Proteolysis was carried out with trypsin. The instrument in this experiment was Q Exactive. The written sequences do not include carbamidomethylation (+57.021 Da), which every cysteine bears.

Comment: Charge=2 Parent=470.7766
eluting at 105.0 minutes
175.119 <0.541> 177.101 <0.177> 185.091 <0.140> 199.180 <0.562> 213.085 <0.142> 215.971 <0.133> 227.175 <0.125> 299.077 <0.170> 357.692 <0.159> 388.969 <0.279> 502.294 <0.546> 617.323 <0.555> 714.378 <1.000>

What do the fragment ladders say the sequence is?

The precursor at m/z 470.7766 with charge 2+ has a neutral mass of 939.539 Da.

The y series is read from the C-terminus and starts from water plus a proton (19.018):
y1 175.119: +156.101 = R
y? 502.294: +327.175 = a gap, left open
y? 617.323: +115.029 = D
y? 714.378: +97.055 = P
From the last y ion to the whole peptide (MH+): 226.17 = a mass that would fit L/I + L/I

Reading, N- to C-terminus: (226.17 Da)PD(327.175 Da)R (unresolved stretches are given as masses).

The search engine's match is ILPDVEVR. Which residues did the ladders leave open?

IL accounts for the 226.17 gap (calc. 226.168).
VEV accounts for the 327.175 gap (calc. 327.179).
The peptide's calculated mass is 939.539 Da.

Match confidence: 99%
Identified fragments:
ion	m/z
y1	175.119
internal PD-CO	185.091
a2	199.180
internal PD	213.085
b2	227.175
y6²⁺	357.692
y4	502.294
y5	617.323
y6	714.378